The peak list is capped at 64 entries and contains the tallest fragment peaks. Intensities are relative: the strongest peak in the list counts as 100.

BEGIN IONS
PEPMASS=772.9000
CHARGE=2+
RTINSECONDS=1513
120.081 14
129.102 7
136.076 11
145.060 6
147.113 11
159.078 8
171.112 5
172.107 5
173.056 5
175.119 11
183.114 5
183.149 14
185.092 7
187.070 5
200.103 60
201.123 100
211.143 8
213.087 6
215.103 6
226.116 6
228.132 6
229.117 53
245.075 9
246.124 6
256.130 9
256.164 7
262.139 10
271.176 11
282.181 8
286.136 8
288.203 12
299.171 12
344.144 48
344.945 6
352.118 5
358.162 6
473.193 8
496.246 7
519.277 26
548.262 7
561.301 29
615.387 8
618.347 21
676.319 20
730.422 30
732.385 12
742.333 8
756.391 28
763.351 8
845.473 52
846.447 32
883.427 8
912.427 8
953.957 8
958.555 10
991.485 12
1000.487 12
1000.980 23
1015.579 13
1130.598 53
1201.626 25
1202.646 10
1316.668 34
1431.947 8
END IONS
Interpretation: DIDAN(deam)GILNVSAVDK (firm, 99%)
Calculated mass: 1543.7730 Da | Mass error: +8.1 ppm | Share of listed intensity explained: 50% | Backbone bonds with an ion: 11 of 14 | Taxon: Homo sapiens | Measured neutral mass: 1543.785 Da | Order taken from the database: D1-I2, S11-V13
Peak assignments:
* 147.113 = y1
* 262.139 = y2
* 519.277 = y5
* 618.347 = y6
* 732.385 = y7
* 845.473 = y8
* 958.555 = y9
* 1015.579 = y10
* 1130.598 = y11
* 1201.626 = y12
* 1316.668 = y13
* 229.117 = b2
* 344.144 = b3
* 129.102 = y1-H2O
* 201.123 = a2
* 145.060 = int(N(deam)G-CO)
* 159.078 = int(SA)
* 171.112 = int(GI)
* 173.056 = int(N(deam)G)
* 187.070 = int(DA)
* 215.103 = int(VD)
* 228.132 = int(LN)

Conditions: Species sampled: Homo sapiens. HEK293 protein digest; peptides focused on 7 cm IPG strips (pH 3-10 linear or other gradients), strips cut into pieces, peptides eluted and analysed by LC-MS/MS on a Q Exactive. Experimental condition: run type: fraction series; strain: HEK293; material: cells; fraction: 02. Fragment ions were generated by HCD.